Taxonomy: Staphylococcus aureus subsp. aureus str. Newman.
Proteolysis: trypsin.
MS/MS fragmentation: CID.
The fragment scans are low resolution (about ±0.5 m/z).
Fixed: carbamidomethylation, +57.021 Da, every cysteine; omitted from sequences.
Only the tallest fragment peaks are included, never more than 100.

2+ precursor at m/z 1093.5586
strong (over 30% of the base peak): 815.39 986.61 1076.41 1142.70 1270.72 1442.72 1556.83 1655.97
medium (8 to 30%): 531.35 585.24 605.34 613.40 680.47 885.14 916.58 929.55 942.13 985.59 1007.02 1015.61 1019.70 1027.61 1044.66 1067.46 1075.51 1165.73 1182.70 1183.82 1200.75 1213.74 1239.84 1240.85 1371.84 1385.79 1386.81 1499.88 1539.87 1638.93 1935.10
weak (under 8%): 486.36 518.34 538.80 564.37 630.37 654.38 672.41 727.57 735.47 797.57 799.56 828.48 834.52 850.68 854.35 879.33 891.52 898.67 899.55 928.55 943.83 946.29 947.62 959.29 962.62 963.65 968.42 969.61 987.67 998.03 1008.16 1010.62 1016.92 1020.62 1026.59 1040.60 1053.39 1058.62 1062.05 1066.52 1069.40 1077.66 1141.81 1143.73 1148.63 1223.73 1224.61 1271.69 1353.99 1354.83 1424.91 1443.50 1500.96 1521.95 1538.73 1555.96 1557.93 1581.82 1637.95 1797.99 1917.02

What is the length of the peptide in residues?
22 residues in total.

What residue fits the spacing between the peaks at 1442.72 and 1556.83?
Measured gap 114.11 versus residue mass 114.04: a match to asparagine (N).

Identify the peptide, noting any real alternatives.
GVFNLVNGDGAGVGNPLSEHPK[Label:13C(6)15N(2)]
Confidence: 0.99
Could also be: none close

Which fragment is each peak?
1270.72 y13, 1556.83 y16, 986.61 y9, 1142.70 y11, 1442.72 y15, 815.39 y7, 1655.97 y17, 1015.61 y20 2+, 605.34 y5, 1200.75 b13, 916.58 b9, 1935.10 b20, 1385.79 y14, 1239.84 b14-H2O, 1539.87 y16-NH3, 1240.85 b14-H2O 13C, 1044.66 b11, 531.35 b5, 1371.84 b15, 1386.81 y14 13C, 613.40 b6-NH3, 942.13 y19 2+, 1213.74 y12, 885.14 y18 2+, 929.55 y8, 1183.82 b13-NH3, 1182.70 b13-H2O, 1027.61 b11-NH3, 1638.93 y17-NH3, 1271.69 y13 13C, 1424.91 y15-H2O, 828.48 y17 2+, 1581.82 b17, 899.55 b9-NH3, 1637.95 y17-H2O, 1026.59 b11-H2O, 797.57 y7-H2O, 727.57 b7-NH3, 987.67 y9 13C, 898.67 b9-H2O, 1797.99 b19, 1917.02 b20-H2O, 630.37 b6, 1557.93 y16 13C, 1143.73 y11 13C, 518.34 y4

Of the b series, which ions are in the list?
b5, b6, b9, b11, b13, b15, b17, b19 and b20.

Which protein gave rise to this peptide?
Putative aldehyde dehydrogenase (SAV2122, Q99SD6), residues 194 to 215.

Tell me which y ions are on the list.
y4, y5, y7, y8, y9, y11, y12, y13, y14, y15, y16, y17, y18, y19 and y20.

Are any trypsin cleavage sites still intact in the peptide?
No missed cleavages.